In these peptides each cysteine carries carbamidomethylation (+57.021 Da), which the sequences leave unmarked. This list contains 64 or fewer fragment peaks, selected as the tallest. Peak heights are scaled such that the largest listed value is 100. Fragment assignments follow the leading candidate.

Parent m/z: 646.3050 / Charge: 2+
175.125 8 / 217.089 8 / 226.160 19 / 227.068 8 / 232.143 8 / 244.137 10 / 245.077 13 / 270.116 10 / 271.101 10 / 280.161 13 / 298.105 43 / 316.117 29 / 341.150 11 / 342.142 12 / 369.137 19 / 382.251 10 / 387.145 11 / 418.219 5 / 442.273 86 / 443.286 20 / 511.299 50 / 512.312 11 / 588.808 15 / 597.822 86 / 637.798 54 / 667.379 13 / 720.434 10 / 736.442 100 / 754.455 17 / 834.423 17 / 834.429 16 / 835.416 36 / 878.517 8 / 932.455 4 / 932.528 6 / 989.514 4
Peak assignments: 232.143 -> y2+ +GR, 442.273 -> y4+ +PL, 834.423 -> y7+ +PKS(+79.97), 245.077 -> b2+ +ED, 316.117 -> b3+ +A, 387.145 -> b4+ +A, 511.299 -> y5-H3PO4+, 736.442 -> y7-H3PO4+, 878.517 -> y9-H3PO4+, 227.068 -> b2-H2O+, 298.105 -> b3-H2O+, 369.137 -> b4-H2O+, 637.798 -> precursor-NH3++
Candidate: EDAAAPKS(+79.97)PLGR
How sure: 0.99
PTMs: phosphorylation on S8
Theoretical neutral mass: 1290.5969 Da
Precursor error: -1.1 ppm
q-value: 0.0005
Measured neutral mass: 1290.595 Da
Stretches of unproven order: E1-D2, P6-S8, P9-L10, G11-R12

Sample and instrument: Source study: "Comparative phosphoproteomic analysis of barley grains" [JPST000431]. The sample: organism: Hordeum vulgare; material: seed embryo; extract: phosphopeptide enrichment (HAMMOC). Digestion of the proteins employed trypsin. Spectra were acquired on TripleTOF 5600.